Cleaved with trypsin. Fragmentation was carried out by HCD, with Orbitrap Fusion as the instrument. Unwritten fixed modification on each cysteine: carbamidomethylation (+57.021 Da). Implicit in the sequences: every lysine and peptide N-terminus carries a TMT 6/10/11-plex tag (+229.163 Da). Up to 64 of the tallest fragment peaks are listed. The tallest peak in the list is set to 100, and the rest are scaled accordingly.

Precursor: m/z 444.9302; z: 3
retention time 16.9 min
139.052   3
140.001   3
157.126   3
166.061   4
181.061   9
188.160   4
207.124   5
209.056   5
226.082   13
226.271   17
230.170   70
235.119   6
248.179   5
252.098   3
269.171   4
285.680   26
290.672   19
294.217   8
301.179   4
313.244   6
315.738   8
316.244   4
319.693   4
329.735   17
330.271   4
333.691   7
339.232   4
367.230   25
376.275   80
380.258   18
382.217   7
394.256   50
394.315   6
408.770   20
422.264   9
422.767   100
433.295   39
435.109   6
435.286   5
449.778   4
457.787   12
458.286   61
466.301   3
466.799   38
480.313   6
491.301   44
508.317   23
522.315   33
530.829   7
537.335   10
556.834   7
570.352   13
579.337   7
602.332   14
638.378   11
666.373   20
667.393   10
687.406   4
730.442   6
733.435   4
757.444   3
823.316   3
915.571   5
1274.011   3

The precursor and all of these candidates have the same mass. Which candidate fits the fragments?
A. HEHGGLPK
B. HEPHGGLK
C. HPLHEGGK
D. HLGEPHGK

Which one? D, HLGEPHGK.

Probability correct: 0.99
Interpreted peaks:
376.28  y1 +K
433.30  y2 +G
570.35  y3 +H
285.68  y3²⁺
367.23  b1 +H
480.31  b2 +L
537.34  b3 +G
269.17  b3²⁺
666.37  b4 +E
333.69  b4²⁺
382.22  b5²⁺ +P
339.23  a1
638.38  a4
230.17  tag ion